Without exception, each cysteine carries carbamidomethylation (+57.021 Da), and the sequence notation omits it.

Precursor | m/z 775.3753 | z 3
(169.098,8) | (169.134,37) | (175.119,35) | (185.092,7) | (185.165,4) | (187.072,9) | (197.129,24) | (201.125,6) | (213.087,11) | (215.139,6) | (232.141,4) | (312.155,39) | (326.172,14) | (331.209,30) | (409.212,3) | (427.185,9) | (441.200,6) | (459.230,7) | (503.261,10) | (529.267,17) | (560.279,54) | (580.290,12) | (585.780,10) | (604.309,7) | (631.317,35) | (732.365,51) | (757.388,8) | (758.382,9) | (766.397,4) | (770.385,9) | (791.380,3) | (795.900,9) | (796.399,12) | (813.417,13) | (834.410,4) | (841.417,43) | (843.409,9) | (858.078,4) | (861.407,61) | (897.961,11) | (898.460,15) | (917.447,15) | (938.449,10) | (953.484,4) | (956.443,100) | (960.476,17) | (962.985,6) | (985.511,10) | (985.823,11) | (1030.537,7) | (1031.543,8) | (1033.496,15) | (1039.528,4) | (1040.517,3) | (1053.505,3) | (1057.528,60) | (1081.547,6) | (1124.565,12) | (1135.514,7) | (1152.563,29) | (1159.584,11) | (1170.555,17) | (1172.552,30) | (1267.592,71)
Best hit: DAGGDRLGVDPVDPVETAGGDVGR
Posterior probability: 99%
PTMs: none; Elemental formula: C95H154N30O38; Calculated mass: 2323.1040 Da; Explained intensity: 74%; Backbone bonds with an ion: 15 of 23; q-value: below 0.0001; Order not fixed by the main ion series: D1-A2, G3-V9, G20-D21
Fragment matches: 956.443: b10, 1267.592: b13, 861.407: y9, 1057.528: y11, 560.279: y6, 732.365: y8, 841.417: b9, 312.155: int VDP, 169.134: int PV-CO, 631.317: y7, 175.119: y1, 331.209: y3, 1172.552: y12, 1152.563: b12, 197.129: int PV, 960.476: y10, 529.267: y11++, 326.172: int PVE, 813.417: a9, 1124.565: a12, 213.087: int DP, 503.261: y5, 187.072: b2, 427.185: int DPVD, 185.092: int DP-CO, 441.200: int DPVE, 232.141: y2, 409.212: int PVDP, 1053.505: b11

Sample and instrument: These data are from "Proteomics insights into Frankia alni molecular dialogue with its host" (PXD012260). Sample organism: Frankia alni ACN14a. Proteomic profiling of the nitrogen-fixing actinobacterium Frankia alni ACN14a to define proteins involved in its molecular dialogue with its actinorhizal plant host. The sample: strain: ACN14a. Cleavage enzyme: trypsin. Instrument for these spectra: Q Exactive.